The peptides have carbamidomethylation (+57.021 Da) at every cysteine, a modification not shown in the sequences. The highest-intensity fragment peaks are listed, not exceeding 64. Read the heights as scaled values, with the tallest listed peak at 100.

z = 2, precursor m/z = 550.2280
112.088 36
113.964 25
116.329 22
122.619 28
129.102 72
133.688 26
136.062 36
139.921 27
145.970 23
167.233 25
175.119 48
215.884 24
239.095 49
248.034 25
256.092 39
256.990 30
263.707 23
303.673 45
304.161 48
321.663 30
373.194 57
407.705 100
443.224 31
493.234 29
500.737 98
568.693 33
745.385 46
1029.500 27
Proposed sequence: unidentified
Neutral mass: 1098.441 Da

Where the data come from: Species sampled: Homo sapiens. Sample details: material: cultured cells (cell line). MS instrument: Q Exactive HF.